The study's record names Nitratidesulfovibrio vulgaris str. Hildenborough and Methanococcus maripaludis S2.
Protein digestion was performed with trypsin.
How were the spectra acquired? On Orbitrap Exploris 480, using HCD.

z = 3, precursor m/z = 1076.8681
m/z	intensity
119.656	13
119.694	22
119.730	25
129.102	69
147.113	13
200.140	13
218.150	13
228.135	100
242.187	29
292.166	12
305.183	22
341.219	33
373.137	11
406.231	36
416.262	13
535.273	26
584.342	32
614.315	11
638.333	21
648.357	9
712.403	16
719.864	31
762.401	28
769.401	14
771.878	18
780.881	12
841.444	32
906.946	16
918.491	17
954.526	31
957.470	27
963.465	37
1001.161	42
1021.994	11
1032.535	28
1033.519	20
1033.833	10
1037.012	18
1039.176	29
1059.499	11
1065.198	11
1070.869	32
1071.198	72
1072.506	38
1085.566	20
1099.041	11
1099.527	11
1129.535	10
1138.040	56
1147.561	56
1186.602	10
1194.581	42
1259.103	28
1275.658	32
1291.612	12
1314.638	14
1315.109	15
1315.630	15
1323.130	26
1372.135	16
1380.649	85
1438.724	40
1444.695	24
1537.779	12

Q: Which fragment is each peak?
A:
y1+ +K 147.113
y2+ +A 218.150
y3+ +S 305.183
y4+ +T 406.231
y5+ +E 535.273
y6+ +I 648.357
y7+ +N 762.401
y9+ +GV 918.491
y10+ +N 1032.535
y11+ +D 1147.561
y12+ +K 1275.658
y12++ 638.333
y13+ +Y 1438.724
y13++ 719.864
y14+ +V 1537.779
y14++ 769.401
y17++ +GSM 906.946
y18++ +T 957.470
y19++ +E 1021.994
y20++ +T 1072.506
y21++ +M 1138.040
y22++ +I 1194.581
y23++ +E 1259.103
y24++ +Q 1323.130
y25++ +D 1380.649
y26++ +K 1444.695
y26+++ 963.465
y27+++ +L 1001.161
y28+++ +N 1039.176
b2+ +IN 228.135
b3+ +L 341.219
b5+ +KD 584.342
b6+ +Q 712.403
b7+ +E 841.444
b8+ +I 954.526
b9+ +M 1085.566
b14++ 780.881
b19++ 1099.041
y1-H2O+ 129.102
y25-NH3++ 1372.135
b14-H2O++ 771.878
a2+ 200.140
prec-H2O+++ 1070.869
prec-NH3+++ 1071.198
int LK 242.187
int YK 292.166
int DQE 373.137

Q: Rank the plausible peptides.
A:
- INLKDQEIMTETGSMVYKDNGVNIETSAK [99%]